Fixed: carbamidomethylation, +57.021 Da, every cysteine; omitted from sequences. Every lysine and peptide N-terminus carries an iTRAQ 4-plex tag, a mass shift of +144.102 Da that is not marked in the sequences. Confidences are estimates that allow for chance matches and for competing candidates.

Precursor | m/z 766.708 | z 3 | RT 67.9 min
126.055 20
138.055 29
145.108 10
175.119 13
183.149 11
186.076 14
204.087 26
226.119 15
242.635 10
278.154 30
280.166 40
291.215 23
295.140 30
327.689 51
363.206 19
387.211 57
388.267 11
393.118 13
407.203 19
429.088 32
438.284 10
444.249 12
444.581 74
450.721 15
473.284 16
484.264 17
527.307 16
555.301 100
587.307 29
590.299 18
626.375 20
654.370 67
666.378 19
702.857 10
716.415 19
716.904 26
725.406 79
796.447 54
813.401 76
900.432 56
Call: AGNPAVAAPQS(+79.97)PLSPEGAHFR (highly likely); or AGNPAVAAPQSPLS(+79.97)PEGAHFR (less likely)
PTMs: phosphorylation on S11
Calculated monoisotopic mass: 2297.1076 Da
Backbone bonds with an ion: 10 of 20
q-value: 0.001
Observed mass: 2297.102 Da
Order not shown by the fragments: A1-N3, P9-L13, P15-E16, G17-F20
Explained peaks (first sequence):
145.108 cleaved tag
175.119 y1
226.119 internal-PQ
387.211 b3
393.118 internal-PQS(+79.97)
407.203 y7²⁺
450.721 y8²⁺
484.264 b4
527.307 a5
555.301 b5
587.307 y5
590.299 y11-H3PO4²⁺
626.375 a6
654.370 b6
702.857 y13-H3PO4²⁺
725.406 b7
796.447 b8
813.401 y7
900.432 y8

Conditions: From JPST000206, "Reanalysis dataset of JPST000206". Species sampled: Homo sapiens. Sample details: strain: HCT116; material: cells; extract: IMAC phosphopeptide enrichment; itraq mix: metastatic clone (116, 117) and non-metastatic parent clone (114, 115). Digestion protease: trypsin. The experiment used LTQ Orbitrap Velos as its mass spectrometer.